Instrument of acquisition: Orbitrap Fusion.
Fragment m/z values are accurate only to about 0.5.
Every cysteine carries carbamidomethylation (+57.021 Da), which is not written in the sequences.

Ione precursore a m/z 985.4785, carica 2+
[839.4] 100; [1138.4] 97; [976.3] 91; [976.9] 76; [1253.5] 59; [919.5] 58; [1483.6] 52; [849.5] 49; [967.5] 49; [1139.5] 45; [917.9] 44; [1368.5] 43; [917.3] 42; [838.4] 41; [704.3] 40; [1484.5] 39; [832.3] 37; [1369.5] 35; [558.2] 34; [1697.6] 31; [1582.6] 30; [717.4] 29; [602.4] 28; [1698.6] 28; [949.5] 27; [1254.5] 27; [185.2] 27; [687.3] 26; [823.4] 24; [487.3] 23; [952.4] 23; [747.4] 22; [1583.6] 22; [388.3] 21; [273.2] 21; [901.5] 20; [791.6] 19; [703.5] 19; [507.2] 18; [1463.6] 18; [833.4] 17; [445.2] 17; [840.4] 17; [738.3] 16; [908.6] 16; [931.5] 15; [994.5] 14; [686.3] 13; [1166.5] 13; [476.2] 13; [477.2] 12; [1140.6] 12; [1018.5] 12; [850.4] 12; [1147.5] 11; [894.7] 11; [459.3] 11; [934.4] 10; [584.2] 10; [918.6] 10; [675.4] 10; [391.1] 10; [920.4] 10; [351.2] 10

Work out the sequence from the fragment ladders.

The neutral mass of the precursor (m/z 985.4785, 2+) is 1968.942 Da.

Here is the y series, read from the C-terminus and starting from water plus a proton (19.018):
y ion 185.2: +166.2 = an open gap
y ion 445.2: +260.0 = a gap that may be E + M, or F + L/I, or L/I + M(+15.99), or P + Y (this step gives no order)
y ion 558.2: +113.0 = L/I
y ion 687.3: +129.1 = E
y ion 823.4: +136.1 = an open gap
y ion 952.4: +129.0 = E
y ion 1138.4: +186.0 = a gap that may be W, or A + D, or E + G, or S + V (this step gives no order)
y ion 1253.5: +115.1 = D
y ion 1368.5: +115.0 = D
y ion 1483.6: +115.1 = D
y ion 1582.6: +99.0 = V
y ion 1697.6: +115.0 = D
Delta (MH+ - last y): 272.3 = an open gap

b ladder, starting at 1.007 for a proton, read from the N-terminus:
b ion 273.2: +272.2 = an open gap
b ion 388.3: +115.1 = D
b ion 487.3: +99.0 = V
b ion 602.4: +115.1 = D
b ion 717.4: +115.0 = D
b ion 832.3: +114.9 = D
b ion 1018.5: +186.2 = a gap that may be W, or A + D, or E + G, or S + V (this step gives no order)
b ion 1147.5: +129.0 = E

Combined: <gap 272.2>DVDDD<gap 186.2>E<gap 136.1>EL<gap 260.0><gap 166.2>. These steps give only the mass of each gap. Mass does not tell L from I, so L stands for either.

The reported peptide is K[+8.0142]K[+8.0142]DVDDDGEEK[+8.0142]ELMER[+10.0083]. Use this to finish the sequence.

K[+8.0142]K[+8.0142] weighs 272.218, for the gap of 272.2.
GE weighs 186.064, for the gap of 186.2.
K[+8.0142] weighs 136.109, for the gap of 136.1.
ME weighs 260.083, for the gap of 260.0.
R[+10.0083] weighs 166.109, for the gap of 166.2.
The peptide's calculated mass is 1968.940 Da.

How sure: 99%
Fragment annotation: 185.2: y(1) | 445.2: y(3) | 558.2: y(4) | 687.3: y(5) | 823.4: y(6) | 952.4: y(7) | 1138.4: y(9) | 1253.5: y(10) | 1368.5: y(11) | 1483.6: y(12) | 1582.6: y(13) | 1697.6: y(14) | 849.5: y(14)++ | 917.3: y(15)++ | 273.2: b(2) | 388.3: b(3) | 487.3: b(4) | 602.4: b(5) | 717.4: b(6) | 832.3: b(7) | 1018.5: b(9) | 1147.5: b(10) | 934.4: y(7)-H2O | 908.6: y(15)-H2O++ | 584.2: b(5)-H2O | 459.3: a(4) | 976.3: p-H2O++ | 833.4: b(7) 13C | 1139.5: y(9) 13C | 1254.5: y(10) 13C | 1369.5: y(11) 13C | 1484.5: y(12) 13C | 1583.6: y(13) 13C | 1698.6: y(14) 13C